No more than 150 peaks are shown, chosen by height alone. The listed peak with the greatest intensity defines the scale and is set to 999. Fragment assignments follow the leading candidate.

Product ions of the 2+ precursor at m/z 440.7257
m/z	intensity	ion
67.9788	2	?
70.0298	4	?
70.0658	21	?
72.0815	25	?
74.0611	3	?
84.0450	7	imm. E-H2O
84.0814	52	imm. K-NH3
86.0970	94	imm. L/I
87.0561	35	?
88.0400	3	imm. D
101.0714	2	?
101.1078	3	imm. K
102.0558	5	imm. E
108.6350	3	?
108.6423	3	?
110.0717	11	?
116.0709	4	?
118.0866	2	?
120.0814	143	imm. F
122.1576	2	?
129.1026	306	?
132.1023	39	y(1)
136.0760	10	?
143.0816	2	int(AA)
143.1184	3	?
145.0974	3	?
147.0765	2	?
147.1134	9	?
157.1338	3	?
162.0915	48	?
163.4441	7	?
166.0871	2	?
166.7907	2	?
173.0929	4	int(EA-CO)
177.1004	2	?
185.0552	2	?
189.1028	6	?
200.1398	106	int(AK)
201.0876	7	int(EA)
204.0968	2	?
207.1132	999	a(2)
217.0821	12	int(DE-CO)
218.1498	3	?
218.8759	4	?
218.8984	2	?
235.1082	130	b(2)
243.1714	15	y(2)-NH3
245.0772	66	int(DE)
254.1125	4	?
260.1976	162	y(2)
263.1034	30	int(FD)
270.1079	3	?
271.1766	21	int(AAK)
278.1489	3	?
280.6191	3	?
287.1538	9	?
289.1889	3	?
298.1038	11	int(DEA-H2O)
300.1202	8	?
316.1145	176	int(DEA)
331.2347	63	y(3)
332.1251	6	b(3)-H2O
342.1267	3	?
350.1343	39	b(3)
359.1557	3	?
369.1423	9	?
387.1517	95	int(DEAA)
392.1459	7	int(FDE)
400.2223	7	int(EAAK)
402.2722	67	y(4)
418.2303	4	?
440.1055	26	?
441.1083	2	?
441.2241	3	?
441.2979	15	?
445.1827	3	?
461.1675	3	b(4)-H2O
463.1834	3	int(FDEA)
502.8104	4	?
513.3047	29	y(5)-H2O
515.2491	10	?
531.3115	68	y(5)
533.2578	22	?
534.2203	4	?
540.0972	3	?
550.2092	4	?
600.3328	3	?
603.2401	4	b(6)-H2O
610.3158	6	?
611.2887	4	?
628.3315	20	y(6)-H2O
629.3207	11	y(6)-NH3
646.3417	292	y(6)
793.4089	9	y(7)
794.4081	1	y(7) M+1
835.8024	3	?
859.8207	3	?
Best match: SFDEAAKI (prob. 99%)
Species: Homo sapiens
Measured neutral mass: 879.437 Da

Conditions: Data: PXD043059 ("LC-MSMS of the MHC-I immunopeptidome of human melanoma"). Sample origin: Homo sapiens. The sample: extract: MHC class I immunoprecipitated peptides. Peptides analyzed as is, no protease digest. Measurements were performed with orbitrap as the instrument.